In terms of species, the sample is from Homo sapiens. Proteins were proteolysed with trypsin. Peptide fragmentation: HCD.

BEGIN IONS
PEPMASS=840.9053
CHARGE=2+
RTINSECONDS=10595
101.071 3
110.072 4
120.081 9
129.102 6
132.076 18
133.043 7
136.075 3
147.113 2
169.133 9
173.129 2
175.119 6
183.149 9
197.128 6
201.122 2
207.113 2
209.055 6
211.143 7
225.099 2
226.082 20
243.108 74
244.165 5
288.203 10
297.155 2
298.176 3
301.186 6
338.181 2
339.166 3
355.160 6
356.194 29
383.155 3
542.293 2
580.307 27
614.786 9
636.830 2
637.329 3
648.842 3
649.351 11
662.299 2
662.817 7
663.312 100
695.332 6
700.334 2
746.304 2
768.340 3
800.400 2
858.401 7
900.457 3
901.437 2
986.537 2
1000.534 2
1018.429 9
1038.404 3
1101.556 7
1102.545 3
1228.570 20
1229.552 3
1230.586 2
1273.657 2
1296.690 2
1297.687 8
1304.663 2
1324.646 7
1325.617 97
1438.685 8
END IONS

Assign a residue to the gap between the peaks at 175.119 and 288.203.
A residue mass of 113.084, that of leucine or isoleucine (L/I), matches the observed gap of 113.084.

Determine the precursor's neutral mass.
That works out to 1679.796 Da: (m/z − 1.00728) × 2.

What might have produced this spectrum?
* NQLPPIC[+57.0215]YN[+0.9840]YEIR (99%)

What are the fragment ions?
- y1, 175.119
- y2, 288.203
- y4, 580.307
- y5, 695.332
- y6, 858.401
- y7, 1018.429
- y9, 1228.570
- y9(2+), 614.786
- y10, 1325.617
- y10(2+), 663.312
- b2, 243.108
- b3, 356.194
- b2-H2O, 225.099
- b2-NH3, 226.082
- b3-H2O, 338.181
- b3-NH3, 339.166
- internal-LP-CO, 183.149
- internal-LP, 211.143
- imm. Q, 101.071
- imm. C(cam), 133.043
- imm. Y, 136.075

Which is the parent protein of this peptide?
Mucin-5AC (MUC5AC, P98088), residues 1655 to 1667.

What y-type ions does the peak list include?
y1, y2, y4, y5, y6, y7, y9 and y10.